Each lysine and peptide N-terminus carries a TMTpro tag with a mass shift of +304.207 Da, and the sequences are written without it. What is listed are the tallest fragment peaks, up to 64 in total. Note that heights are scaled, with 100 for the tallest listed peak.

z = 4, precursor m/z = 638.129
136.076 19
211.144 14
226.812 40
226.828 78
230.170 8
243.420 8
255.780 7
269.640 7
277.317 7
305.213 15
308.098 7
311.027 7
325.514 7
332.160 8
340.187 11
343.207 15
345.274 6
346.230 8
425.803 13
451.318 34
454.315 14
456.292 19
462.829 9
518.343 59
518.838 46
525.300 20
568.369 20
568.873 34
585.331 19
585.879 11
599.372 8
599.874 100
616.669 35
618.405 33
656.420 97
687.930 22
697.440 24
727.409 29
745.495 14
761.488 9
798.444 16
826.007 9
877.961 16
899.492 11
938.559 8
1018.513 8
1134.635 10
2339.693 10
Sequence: KLGQYLPLETAAAEIPAR, very strong
Modified residues: only the fixed ones
Calculated mass: 2548.4874 Da
Explained intensity: 46%
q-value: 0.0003
Protein match: Uncharacterized protein (Bd3761, Q6MH04)
Location: 138-155
Organism: Bdellovibrio bacteriovorus
Precursor neutral mass: 2548.487 Da
Interpreted peaks: y3 343.207 | y4 456.292 | y5 585.331 | y7 727.409 | y8 798.444 | y9 899.492 | b2^2 425.803 | b3^2 454.315 | b4^2 518.343 | b5^2 599.874 | b6^2 656.420 | b8^2 761.488 | b9^2 826.007 | b12-H2O^2 938.559 | int(LP) 211.144 | int(PLE) 340.187 | immonium Y 136.076 | cleaved tag 305.213

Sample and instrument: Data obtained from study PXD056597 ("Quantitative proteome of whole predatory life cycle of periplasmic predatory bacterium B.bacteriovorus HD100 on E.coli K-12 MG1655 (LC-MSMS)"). Sample: Bdellovibrio bacteriovorus HD100. The sample: strain: HD100 and K-12 MG1655; material: cell pellet; genotype: wild type; medium: Ca/HEPES buffer. Peptides were produced with trypsin as the protease. Instrument: Orbitrap Fusion Lumos.